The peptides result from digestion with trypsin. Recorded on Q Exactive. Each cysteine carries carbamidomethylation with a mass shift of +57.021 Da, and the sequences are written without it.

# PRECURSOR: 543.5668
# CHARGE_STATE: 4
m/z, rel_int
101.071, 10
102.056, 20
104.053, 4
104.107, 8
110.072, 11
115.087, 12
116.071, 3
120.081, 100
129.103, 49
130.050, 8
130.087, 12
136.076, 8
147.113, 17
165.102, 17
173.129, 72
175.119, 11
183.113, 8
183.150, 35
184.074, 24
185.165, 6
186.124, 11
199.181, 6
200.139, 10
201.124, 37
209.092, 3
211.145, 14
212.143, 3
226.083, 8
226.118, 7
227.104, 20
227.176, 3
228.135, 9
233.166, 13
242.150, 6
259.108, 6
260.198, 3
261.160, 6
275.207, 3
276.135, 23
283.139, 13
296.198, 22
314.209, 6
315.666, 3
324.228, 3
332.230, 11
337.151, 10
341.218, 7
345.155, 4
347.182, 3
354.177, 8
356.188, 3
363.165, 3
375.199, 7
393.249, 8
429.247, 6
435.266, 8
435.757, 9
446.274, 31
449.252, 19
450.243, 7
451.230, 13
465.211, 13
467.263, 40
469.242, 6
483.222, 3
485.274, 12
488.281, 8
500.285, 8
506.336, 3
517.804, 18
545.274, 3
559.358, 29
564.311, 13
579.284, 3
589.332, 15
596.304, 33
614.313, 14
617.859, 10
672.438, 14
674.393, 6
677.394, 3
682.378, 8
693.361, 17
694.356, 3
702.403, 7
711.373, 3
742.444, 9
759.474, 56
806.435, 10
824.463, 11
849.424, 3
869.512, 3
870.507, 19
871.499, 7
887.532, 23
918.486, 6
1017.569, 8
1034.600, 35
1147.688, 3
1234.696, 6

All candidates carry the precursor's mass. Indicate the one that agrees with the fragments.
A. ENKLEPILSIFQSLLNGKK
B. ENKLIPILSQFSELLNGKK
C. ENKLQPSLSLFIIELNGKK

Best fit: A

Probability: 99%
Fragment assignments: 120.08 = immonium F, 173.13 = internal LS-CO, 759.47 = y(7), 129.10 = y(1)-H2O, 467.26 = b(4)-H2O, 201.12 = internal LS, 1034.60 = y(9), 183.15 = internal PI-CO, 596.30 = b(5)-H2O, 446.27 = y(4), 559.36 = y(5), 887.53 = y(8), 276.14 = internal FQ, 296.20 = internal ILS-H2O, 227.10 = internal EP, 102.06 = a(1), 870.51 = y(8)-NH3, 517.80 = y(9)^2, 147.11 = y(1), 693.36 = b(6)-H2O, 672.44 = y(6), 211.15 = internal PI, 614.31 = b(5), 233.17 = internal IF-CO, 485.27 = b(4), 130.09 = y(1)-NH3, 824.46 = b(7), 186.12 = internal GK, 332.23 = y(3), 200.14 = internal LN-CO, 806.44 = b(7)-H2O, 101.07 = immonium Q, 617.86 = y(11)^2, 435.76 = y(8)-NH3^2, 228.14 = internal LN, 742.44 = y(7)-NH3, 226.08 = b(2)-H2O, 354.18 = b(3)-H2O, 183.11 = internal LS-H2O, 435.27 = y(8)-H2O^2, 1017.57 = y(9)-NH3, 341.22 = internal LLN, 674.39 = y(12)^2, 314.21 = internal ILS, 429.25 = y(4)-NH3, 199.18 = internal IL-CO, 1234.70 = y(11), 261.16 = internal IF, 345.16 = internal FQS-H2O, 1147.69 = y(10), 363.17 = internal FQS, 227.18 = internal IL, 711.37 = b(6), 275.21 = y(2), 356.19 = b(6)^2, 324.23 = internal PIL, 209.09 = internal EP-H2O, 347.18 = b(6)-H2O^2, 869.51 = y(8)-H2O